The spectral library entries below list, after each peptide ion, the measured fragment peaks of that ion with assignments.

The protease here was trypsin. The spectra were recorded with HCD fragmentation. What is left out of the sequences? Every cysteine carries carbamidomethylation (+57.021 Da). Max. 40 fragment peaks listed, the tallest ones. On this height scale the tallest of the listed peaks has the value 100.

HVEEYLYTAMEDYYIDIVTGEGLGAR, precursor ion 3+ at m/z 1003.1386
175.119 / 17% "y1"
249.160 / 15%
258.146 / 26%
376.119 / 15% "internal MED"
392.183 / 18% "internal YID"
421.208 / 21%
471.291 / 31%
473.285 / 44% "y5"
509.238 / 18% "b8-H2O++"
544.755 / 42% "b9-H2O++"
602.328 / 15% "y6"
658.278 / 25% "b5"
659.348 / 78% "y7"
760.394 / 96% "y8"
771.370 / 54% "b6"
841.479 / 25%
859.463 / 93% "y9"
934.429 / 45% "b7"
971.503 / 14%
972.008 / 21%
972.540 / 47% "y10"
1017.466 / 18% "b8-H2O"
1035.470 / 25% "b8"
1087.573 / 100% "y11"
1089.554 / 26%
1106.512 / 42% "b9"
1113.637 / 19%
1200.667 / 44% "y12"
1217.656 / 15%
1260.704 / 13%
1363.724 / 29% "y13"
1364.727 / 30% "y13 iso1"
1469.853 / 26%
1470.841 / 75%
1481.614 / 50% "b12"
1482.644 / 33%
1483.622 / 24%
1644.703 / 29% "b13"
1645.700 / 34% "b13 iso1"
1807.749 / 15% "b14"
Conf.: confident, 99%

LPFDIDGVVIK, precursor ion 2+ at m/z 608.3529
147.113 / 47% "y1"
159.091 / 22%
183.150 / 39% "a2"
197.128 / 17%
201.123 / 15%
211.144 / 32% "b2"
215.139 / 46%
217.134 / 59% "internal PF-CO"
245.129 / 29% "internal PF"
260.196 / 38% "y2"
272.125 / 17% "internal DGV"
357.250 / 13%
359.267 / 21% "y3"
360.156 / 58% "internal PFD"
371.193 / 15% "internal DGVV"
440.231 / 16%
445.246 / 14% "a4"
446.260 / 17%
454.302 / 77%
468.225 / 14%
473.240 / 24% "b4"
500.237 / 14%
515.357 / 34% "y5"
551.811 / 84% "y10++"
552.313 / 90% "y10++ iso1"
588.269 / 23% "internal PFDID"
599.310 / 14%
601.372 / 20%
630.388 / 31% "y6"
722.412 / 8%
730.414 / 26%
743.470 / 40% "y7"
744.359 / 18%
746.370 / 13%
843.429 / 16%
858.493 / 92% "y8"
973.520 / 19%
974.525 / 20%
1005.566 / 100% "y9"
1102.620 / 25% "y10"
Conf.: confident, 99%

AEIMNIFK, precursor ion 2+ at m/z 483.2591
147.112 / 20% "y1"
155.081 / 25%
158.092 / 4%
169.133 / 4%
173.077 / 5%
173.092 / 100% "a2"
175.119 / 5%
197.129 / 6%
199.180 / 13%
200.139 / 18% "internal NI-CO"
201.087 / 60% "b2"
215.139 / 7%
217.137 / 13% "internal IM-CO"
228.134 / 5% "internal NI"
233.164 / 4%
245.132 / 15% "internal IM"
246.091 / 34% "internal MN"
261.160 / 4% "y4++"
272.172 / 6%
276.170 / 5% "y2-H2O"
294.180 / 50% "y2"
302.196 / 44%
341.219 / 20%
351.203 / 4%
359.174 / 76% "internal IMN"
387.223 / 4%
407.266 / 7% "y3"
444.264 / 12%
472.260 / 12% "internal IMNI"
521.309 / 29% "y4"
574.290 / 4%
609.343 / 6%
652.348 / 60% "y5"
722.429 / 12%
724.376 / 7%
739.426 / 5%
765.431 / 66% "y6"
766.203 / 4%
767.428 / 6%
894.481 / 4% "y7"
Conf.: confident, 99%

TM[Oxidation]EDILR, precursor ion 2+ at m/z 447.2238
149.023 / 21%
149.044 / 7%
150.055 / 13%
151.063 / 12%
157.097 / 15%
158.092 / 7% "y1-NH3"
167.056 / 11%
167.081 / 14%
175.119 / 36% "y1"
185.092 / 15% "b2-CH4SO"
214.053 / 19%
223.064 / 9%
225.043 / 10%
245.077 / 4%
249.090 / 13% "b2"
271.176 / 6% "y2-NH3"
288.203 / 12% "y2"
304.161 / 18%
343.017 / 7%
344.997 / 4%
359.029 / 26%
360.028 / 28%
361.026 / 76%
364.701 / 17%
378.693 / 5%
393.210 / 17%
401.287 / 38% "y3"
406.219 / 12%
415.224 / 18% "p-CH4SO++"
438.235 / 6%
476.208 / 8%
516.314 / 34% "y4"
585.304 / 8%
627.345 / 15% "y5-H2O"
639.278 / 8%
645.356 / 100% "y5"
655.342 / 12%
728.390 / 17% "y6-CH4SO"
756.389 / 5%
792.392 / 9% "y6"
Conf.: confident, 99%